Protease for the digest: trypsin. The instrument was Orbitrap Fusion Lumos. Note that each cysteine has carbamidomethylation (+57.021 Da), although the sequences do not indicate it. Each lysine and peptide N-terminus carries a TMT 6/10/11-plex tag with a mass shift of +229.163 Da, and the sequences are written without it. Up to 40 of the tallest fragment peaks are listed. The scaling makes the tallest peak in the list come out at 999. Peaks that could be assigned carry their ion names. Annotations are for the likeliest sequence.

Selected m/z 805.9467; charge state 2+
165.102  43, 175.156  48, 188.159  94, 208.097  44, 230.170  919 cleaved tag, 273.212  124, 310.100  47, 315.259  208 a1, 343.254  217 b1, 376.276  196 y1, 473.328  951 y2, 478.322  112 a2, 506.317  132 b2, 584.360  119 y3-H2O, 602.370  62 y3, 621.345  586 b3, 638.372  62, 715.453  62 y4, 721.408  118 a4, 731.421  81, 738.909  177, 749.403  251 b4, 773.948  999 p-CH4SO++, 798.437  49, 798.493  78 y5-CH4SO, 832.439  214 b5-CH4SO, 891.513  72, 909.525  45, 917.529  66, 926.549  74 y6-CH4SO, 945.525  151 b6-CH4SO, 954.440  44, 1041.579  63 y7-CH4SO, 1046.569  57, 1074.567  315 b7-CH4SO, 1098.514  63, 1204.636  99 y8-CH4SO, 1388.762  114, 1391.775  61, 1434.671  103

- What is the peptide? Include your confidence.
  LYDQM[+15.9949]LEPK - 99%

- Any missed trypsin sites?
  The peptide contains none.

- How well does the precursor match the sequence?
  m/z calculated: 805.9468. Resulting error: -0.2 ppm.

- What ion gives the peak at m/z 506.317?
  m/z 506.317 is labelled b2, which refers to the first 2 residues (LY), charge 1+.